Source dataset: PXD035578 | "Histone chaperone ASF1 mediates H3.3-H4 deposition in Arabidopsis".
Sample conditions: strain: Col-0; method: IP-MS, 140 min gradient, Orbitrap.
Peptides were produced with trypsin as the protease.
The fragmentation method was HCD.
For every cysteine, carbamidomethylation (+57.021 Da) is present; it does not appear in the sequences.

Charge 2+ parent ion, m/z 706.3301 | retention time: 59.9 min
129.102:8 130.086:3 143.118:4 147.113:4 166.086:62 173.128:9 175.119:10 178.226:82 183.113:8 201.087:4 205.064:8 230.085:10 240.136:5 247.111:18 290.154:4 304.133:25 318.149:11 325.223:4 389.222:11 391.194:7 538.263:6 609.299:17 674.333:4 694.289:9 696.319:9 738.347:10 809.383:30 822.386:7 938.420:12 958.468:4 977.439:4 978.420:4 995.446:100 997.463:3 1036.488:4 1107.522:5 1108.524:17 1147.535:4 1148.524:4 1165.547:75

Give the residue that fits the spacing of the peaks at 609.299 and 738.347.
The gap equals 129.048 and corresponds to glutamate (E), which has a residue mass of 129.043.

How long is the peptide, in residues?
A total of 13 residues.

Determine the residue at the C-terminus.
Arginine (R).

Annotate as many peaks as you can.
y1 (175.119) | y3 (391.194) | y4 (538.263) | y5 (609.299) | y6 (738.347) | y7 (809.383) | y8 (938.420) | y9 (995.446) | y10 (1108.524) | y11 (1165.547) | b2 (247.111) | b3 (304.133) | y9-H2O (977.439) | y9-NH3 (978.420) | y11-H2O (1147.535) | y11-NH3 (1148.524) | b2-CH4SO (183.113) | b3-CH4SO (240.136) | precursor-CH4SO^2 (674.333) | EA internal (201.087) | M(+15.99)G internal (205.064) | M(+15.99)GI internal (318.149)

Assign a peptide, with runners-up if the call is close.
#1 VM(+15.99)GIGEAEAFSER [high]

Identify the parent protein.
Exocyst complex component SEC3A (SEC3A, Q9SX85), residues 218 to 230; the same sequence is also encoded elsewhere (other genes: 3).

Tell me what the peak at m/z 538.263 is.
What appears at m/z 538.263 is y4, namely the last 4 residues (FSER), charge 1+.